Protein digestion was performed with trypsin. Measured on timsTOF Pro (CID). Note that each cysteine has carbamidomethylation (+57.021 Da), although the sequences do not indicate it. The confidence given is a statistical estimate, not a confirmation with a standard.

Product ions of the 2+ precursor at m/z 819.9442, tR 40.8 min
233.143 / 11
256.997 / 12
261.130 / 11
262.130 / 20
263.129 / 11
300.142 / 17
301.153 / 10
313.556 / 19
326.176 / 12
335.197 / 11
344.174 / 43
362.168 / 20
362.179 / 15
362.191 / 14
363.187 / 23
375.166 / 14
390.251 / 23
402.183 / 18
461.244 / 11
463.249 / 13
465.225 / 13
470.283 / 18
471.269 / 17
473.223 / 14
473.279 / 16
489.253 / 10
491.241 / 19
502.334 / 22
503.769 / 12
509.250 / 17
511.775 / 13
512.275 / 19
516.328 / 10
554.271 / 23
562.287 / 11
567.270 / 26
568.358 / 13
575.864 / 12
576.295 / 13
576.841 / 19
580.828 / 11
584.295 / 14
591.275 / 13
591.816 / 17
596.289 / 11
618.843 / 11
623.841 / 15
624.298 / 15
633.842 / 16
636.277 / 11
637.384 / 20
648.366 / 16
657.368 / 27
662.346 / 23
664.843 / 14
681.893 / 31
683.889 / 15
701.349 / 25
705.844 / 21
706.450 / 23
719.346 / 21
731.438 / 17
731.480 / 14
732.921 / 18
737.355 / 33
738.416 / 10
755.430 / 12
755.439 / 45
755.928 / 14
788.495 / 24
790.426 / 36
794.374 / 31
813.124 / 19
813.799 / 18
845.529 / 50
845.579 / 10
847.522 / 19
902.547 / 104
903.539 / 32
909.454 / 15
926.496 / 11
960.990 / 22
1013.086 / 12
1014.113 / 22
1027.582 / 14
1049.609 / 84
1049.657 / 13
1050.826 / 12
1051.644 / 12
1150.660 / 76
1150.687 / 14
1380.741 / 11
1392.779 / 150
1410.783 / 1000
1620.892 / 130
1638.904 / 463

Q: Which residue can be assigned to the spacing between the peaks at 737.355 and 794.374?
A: The distance between the peaks is 57.019, which fits the residue mass of glycine (G), 57.021.

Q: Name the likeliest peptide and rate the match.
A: EVPYTFGGGTKLEIK 99%

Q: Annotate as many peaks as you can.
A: y4 at 502.334 | y6 at 731.480 | y7 at 788.495 | y8 at 845.529 | y9 at 902.547 | y10 at 1049.609 | y11 at 1150.660 | y12^2+ at 657.368 | y13 at 1410.783 | y14^2+ at 755.430 | b3 at 326.176 | b6 at 737.355 | b7 at 794.374 | y12-H2O^2+ at 648.366 | y13-H2O at 1392.779 | b6-H2O at 719.346 | precursor at 1638.904 | internal VPYT at 461.244 | internal PYTF at 509.250 | y14^2+ isotope at 755.928

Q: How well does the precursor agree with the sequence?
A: The calculated value is m/z 819.9405, and the resulting error is +4.5 ppm.

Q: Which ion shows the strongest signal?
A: m/z: 1410.783 | Ion: y13 | Description: the last 13 residues (PYTFGGGTKLEIK), charge 1+

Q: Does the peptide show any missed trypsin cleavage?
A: 1 in total, after K11.

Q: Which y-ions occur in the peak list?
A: y4, y6, y7, y8, y9, y10, y11, y12, y13 and y14.